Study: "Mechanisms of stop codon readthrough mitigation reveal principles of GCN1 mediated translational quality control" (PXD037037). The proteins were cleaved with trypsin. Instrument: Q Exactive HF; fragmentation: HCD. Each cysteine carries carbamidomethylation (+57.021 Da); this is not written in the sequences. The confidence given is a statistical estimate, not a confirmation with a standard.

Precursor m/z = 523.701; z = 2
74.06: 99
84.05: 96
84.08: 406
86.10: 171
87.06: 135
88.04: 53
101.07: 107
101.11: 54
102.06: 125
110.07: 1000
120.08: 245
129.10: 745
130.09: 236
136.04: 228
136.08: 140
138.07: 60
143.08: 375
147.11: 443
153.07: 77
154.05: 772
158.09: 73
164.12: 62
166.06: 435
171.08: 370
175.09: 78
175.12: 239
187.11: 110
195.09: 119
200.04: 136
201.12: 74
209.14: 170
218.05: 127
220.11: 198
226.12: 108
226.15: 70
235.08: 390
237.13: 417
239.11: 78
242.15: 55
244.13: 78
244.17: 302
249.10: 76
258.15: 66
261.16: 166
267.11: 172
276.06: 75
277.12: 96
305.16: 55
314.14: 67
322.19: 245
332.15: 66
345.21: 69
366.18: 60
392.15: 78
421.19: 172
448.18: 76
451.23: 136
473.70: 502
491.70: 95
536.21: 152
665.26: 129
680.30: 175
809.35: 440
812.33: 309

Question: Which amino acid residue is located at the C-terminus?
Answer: K (lysine).

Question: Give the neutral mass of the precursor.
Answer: 1045.387 Da, obtained as 2 × (m/z − 1.00728).

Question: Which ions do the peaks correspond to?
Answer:
- 84.05: immonium E-H2O
- 84.08: immonium K-NH3
- 87.06: immonium N
- 88.04: immonium D
- 101.11: immonium K
- 102.06: immonium E
- 120.08: immonium F
- 129.10: y1-H2O
- 130.09: y1-NH3
- 147.11: y1
- 171.08: b2-CH4SO
- 235.08: b2
- 244.13: y2-NH3
- 261.16: y2
- 421.19: y3
- 491.70: precursor-CH4SO 2+
- 536.21: y4
- 665.26: y5
- 812.33: y6

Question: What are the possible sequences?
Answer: SM[Oxidation]FEDCNK - 0.99

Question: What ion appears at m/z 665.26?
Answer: The annotation at m/z 665.26 is y5, which stands for the last 5 residues (EDCNK), charge 1+.